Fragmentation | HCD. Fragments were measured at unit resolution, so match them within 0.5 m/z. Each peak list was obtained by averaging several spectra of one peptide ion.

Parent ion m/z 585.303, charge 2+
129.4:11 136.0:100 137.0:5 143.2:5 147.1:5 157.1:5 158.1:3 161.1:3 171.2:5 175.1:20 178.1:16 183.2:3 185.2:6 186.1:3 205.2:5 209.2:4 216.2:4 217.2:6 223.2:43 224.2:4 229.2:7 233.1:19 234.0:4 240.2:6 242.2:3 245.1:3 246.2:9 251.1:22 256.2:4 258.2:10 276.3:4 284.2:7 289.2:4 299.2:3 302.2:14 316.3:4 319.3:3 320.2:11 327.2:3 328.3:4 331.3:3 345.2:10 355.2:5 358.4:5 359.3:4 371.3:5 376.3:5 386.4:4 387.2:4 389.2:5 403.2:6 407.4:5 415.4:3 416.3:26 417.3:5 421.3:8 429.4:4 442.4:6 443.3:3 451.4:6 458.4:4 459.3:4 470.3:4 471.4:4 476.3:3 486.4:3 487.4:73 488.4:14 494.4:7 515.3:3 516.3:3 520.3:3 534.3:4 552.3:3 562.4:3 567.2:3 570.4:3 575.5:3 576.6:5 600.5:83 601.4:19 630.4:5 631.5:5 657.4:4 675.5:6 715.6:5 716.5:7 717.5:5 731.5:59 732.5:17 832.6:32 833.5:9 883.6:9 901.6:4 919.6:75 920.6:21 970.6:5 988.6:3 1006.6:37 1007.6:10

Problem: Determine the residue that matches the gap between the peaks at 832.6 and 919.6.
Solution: The two peaks differ by 87.0; this matches serine (S), residue mass 87.0.

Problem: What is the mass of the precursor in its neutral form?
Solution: Take the m/z, subtract 1.00728, multiply what remains by 2, and you get 1168.591 Da.

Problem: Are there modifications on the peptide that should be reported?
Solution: No reportable modification.

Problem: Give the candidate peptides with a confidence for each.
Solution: {"YSSTMIAAVAR": "confident, 99%"}

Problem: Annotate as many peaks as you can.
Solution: y1 = 175.1, y2 = 246.2, y3 = 345.2, y4 = 416.3, y5 = 487.4, y6 = 600.5, y7 = 731.5, y8 = 832.6, y9 = 919.6, y10 = 1006.6, b2 = 251.1, b5 = 570.4, y1-H2O = 157.1, y2-NH3 = 229.2, y3-H2O = 327.2, y3-NH3 = 328.3, y5-NH3 = 470.3, y9-H2O = 901.6, y10-H2O = 988.6, b2-H2O = 233.1, b3-H2O = 320.2, b4-H2O = 421.3, b5-H2O = 552.3, a2 = 223.2, y4 M+1 = 417.3, y5 M+1 = 488.4, y6 M+1 = 601.4, y7 M+1 = 732.5, y8 M+1 = 833.5, y9 M+1 = 920.6, y10 M+1 = 1007.6

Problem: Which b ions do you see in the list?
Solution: b2 and b5.

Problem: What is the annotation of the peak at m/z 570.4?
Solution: m/z 570.4 is due to b5, that is, the first 5 residues (YSSTM), charge 1+.

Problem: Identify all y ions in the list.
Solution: y1, y2, y3, y4, y5, y6, y7, y8, y9 and y10.